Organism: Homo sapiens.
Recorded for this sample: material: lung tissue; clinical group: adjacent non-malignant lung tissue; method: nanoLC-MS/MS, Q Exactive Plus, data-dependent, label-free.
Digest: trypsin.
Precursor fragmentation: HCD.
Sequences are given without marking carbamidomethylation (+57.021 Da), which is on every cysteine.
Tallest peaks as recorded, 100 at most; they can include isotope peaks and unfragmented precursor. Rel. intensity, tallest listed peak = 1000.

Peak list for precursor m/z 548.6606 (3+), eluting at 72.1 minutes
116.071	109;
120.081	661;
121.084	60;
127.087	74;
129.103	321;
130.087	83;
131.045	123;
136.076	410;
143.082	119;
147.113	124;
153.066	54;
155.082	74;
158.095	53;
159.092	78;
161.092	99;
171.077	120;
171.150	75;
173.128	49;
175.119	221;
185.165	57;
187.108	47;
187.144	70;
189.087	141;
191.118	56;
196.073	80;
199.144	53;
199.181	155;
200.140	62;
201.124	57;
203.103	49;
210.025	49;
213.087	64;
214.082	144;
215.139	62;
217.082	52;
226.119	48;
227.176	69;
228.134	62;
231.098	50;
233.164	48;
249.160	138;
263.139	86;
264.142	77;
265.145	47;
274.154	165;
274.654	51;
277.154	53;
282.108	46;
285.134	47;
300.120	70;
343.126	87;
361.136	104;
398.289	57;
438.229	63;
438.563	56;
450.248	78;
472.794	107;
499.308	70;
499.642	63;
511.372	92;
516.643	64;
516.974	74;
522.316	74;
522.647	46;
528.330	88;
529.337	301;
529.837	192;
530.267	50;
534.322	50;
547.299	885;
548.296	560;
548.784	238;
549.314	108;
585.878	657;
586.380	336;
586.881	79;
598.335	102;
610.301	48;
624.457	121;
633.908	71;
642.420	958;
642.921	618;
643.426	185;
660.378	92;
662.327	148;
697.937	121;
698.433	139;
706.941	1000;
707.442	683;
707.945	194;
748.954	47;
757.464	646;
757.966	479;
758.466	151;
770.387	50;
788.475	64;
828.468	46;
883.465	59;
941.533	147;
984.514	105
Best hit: [+43.0058]-STELLIRKLPFQR
Probability: 99%
Molecular formula: C74H126N22O20
Mass error: +4.9 ppm
Explained intensity: 59%
Assigned peaks: 706.94 is y11^2+, 642.42 is y10^2+, 707.44 is y11^2+ isotope, 120.08 is imm F, 585.88 is y9^2+, 757.46 is y12^2+, 642.92 is y10^2+ isotope, 757.97 is y12^2+ isotope, 586.38 is y9^2+ isotope, 529.34 is y8^2+, 175.12 is y1, 707.95 is y11^2+ 2nd isotope, 529.84 is y8^2+ isotope, 643.43 is y10^2+ 2nd isotope, 274.15 is y4^2+, 199.18 is int LL-28, 758.47 is y12^2+ 2nd isotope, 214.08 is b2-18, 698.43 is y11-17^2+, 131.05 is b1, 697.94 is y11-18^2+, 472.79 is y7^2+, 361.14 is b3, 660.38 is y5, 511.37 is int LIRK, 343.13 is b3-18, 586.88 is y9^2+ 2nd isotope, 450.25 is y3, 633.91 is y10-17^2+, 227.18 is int LL, 788.48 is y6, 213.09 is int TE-18, 121.08 is imm F isotope, 398.29 is int IRK, 158.10 is y1-17, 274.65 is y4^2+ isotope, 231.10 is int TE, 203.10 is int TE-28, 748.95 is y12-17^2+